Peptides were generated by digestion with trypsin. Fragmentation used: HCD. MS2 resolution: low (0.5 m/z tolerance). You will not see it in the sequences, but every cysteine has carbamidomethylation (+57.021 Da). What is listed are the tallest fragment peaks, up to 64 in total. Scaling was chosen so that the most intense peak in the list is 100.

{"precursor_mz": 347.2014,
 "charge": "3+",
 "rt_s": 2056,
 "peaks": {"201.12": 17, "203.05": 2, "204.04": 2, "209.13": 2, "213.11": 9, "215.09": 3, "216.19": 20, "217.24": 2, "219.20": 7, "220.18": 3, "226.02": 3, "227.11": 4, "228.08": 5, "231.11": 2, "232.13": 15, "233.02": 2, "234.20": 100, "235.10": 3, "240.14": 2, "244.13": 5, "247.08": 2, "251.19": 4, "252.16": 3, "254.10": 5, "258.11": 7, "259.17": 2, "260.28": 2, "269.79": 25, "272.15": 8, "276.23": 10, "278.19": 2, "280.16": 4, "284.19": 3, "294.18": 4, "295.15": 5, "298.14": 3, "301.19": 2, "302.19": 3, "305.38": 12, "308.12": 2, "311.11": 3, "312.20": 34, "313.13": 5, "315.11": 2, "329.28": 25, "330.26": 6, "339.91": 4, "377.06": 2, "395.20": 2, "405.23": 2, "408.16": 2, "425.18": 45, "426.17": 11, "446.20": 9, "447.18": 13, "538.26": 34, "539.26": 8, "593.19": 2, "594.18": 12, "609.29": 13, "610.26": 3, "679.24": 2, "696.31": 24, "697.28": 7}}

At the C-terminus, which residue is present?
R, that is, arginine.

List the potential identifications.
* ETISALLHR (99%)

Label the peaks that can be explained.
a(2) = 203.05; y(3) 2+ or b(2)-H2O = 213.11; b(4) 2+ = 216.19; y(4) 2+ = 269.79; y(5) 2+ = 305.38; y(2) = 312.20; y(7) 2+ = 405.23; y(3)-NH3 = 408.16; y(3) = 425.18; y(3) isotope = 426.17; y(8)-NH3 2+ or y(8)-H2O 2+ = 447.18; y(4) = 538.26; y(4) isotope = 539.26; y(5) = 609.29; y(5) isotope = 610.26; y(6) = 696.31; y(6) isotope = 697.28

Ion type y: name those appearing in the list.
y2, y3, y4, y5, y6 and y7.

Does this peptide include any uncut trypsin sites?
None.

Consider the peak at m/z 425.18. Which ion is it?
The annotation at m/z 425.18 is y(3), which stands for the last 3 residues (LHR), charge 1+.

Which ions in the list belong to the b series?
b4.